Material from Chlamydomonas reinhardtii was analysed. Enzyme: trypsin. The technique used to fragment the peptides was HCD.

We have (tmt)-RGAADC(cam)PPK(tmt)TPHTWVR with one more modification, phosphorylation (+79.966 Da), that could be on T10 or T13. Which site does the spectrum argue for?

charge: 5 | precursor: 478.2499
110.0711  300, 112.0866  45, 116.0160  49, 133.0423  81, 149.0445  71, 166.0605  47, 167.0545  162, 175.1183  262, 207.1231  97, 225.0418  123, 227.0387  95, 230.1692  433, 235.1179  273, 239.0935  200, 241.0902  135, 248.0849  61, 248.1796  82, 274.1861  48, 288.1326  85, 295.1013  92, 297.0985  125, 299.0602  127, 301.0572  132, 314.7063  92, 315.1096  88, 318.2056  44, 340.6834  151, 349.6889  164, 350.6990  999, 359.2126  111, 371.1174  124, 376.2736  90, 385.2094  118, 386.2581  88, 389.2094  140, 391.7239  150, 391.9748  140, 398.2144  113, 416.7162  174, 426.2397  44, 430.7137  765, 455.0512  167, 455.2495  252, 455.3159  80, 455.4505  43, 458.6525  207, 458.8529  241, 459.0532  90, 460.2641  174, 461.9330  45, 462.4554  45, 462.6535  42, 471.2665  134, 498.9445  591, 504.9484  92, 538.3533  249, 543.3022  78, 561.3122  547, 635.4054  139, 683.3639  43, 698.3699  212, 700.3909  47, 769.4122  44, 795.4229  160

Assigned site T10: (tmt)-RGAADC(cam)PPK(tmt)T(ph)PHTWVR. T10 fits y5++ at 349.6889, y4 at 561.3122 and y5 at 698.3699; the alternative, T13, fails to.

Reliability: high
Peak annotations: 175.1183 = y1, 274.1861 = y2, 460.2641 = y3, 561.3122 = y4, 698.3699 = y5, 349.6889 = y5++, 795.4229 = y6, 398.2144 = y6++, 700.3909 = b5, 350.6990 = b5++, 430.7137 = b6++, 471.2665 = b9+++, 543.3022 = y4-H2O, 340.6834 = y5-H2O++, 389.2094 = y6-H2O++, 683.3639 = b5-NH3, 458.6525 = prec-H3PO4^5, 207.1231 = internal PH-CO, 235.1179 = internal PH, 288.1326 = internal TW, 455.3159 = internal PK(tmt), 110.0711 = immonium H, 112.0866 = immonium R-NH3, 133.0423 = immonium C(cam), 230.1692 = tag ion, 458.8529 = prec-H3PO4^5 iso1, 459.0532 = prec-H3PO4^5 iso2